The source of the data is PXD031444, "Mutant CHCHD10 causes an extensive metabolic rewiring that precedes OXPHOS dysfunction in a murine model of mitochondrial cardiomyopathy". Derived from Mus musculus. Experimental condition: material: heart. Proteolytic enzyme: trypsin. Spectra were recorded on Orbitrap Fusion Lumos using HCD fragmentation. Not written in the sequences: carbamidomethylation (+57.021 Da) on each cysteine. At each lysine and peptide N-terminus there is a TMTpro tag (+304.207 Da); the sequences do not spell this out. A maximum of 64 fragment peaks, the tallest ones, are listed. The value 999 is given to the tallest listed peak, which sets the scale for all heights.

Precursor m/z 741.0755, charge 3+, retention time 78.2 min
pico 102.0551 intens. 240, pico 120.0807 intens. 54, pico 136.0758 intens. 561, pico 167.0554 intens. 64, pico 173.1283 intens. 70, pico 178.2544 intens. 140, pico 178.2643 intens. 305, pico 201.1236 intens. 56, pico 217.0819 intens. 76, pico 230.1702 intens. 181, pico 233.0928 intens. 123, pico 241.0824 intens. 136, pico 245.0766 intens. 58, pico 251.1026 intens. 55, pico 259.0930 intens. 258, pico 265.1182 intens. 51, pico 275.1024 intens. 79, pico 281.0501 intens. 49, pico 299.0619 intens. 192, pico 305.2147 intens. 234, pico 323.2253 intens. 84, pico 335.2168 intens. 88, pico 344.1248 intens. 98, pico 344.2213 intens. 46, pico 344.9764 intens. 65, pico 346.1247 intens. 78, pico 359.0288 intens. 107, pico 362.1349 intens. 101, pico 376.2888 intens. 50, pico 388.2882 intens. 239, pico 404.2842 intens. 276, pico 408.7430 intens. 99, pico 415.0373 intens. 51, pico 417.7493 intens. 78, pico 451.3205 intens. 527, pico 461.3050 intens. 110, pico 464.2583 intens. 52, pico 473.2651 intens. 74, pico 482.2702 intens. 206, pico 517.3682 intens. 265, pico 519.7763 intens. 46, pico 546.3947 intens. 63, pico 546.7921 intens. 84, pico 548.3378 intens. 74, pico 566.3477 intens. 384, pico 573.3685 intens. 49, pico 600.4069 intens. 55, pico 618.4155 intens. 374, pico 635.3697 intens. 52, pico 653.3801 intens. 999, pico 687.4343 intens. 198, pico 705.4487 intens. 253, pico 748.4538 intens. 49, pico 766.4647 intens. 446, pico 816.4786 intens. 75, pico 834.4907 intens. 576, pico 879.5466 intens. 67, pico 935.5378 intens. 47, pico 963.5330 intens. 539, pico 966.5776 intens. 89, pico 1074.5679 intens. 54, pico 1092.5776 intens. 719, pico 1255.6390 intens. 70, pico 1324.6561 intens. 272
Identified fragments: y1 = 451.3205 | y2 = 566.3477 | y3 = 653.3801 | y4 = 766.4647 | y5 = 879.5466 | y6 = 966.5776 | b1 = 404.2842 | b2 = 517.3682 | b3 = 618.4155 | b4 = 705.4487 | b5 = 834.4907 | b6 = 963.5330 | b7 = 1092.5776 | b8 = 1255.6390 | y2-H2O = 548.3378 | y3-H2O = 635.3697 | y4-H2O = 748.4538 | b3-H2O = 600.4069 | b4-H2O = 687.4343 | b5-H2O = 816.4786 | b7-H2O = 1074.5679 | b9-H2O = 1324.6561 | a1 = 376.2888 | a6 = 935.5378 | internal SL-CO = 173.1283 | internal SL = 201.1236 | internal SE = 217.0819 | internal YS-H2O = 233.0928 | internal EE-H2O = 241.0824 | internal YS = 251.1026 | internal EE = 259.0930 | internal SEE = 346.1247 | imm E = 102.0551 | imm Y = 136.0758 | cleaved tag = 305.2147
Likeliest peptide: VLTSEEEYSLLSDK
Confidence: confident
Mods: only the fixed ones; Elemental formula: C86[13C]14H163N17[15N]4O34; Monoisotopic mass: 2220.2022 Da; Matched intensity: 74%; Cleavages seen: 13 of 13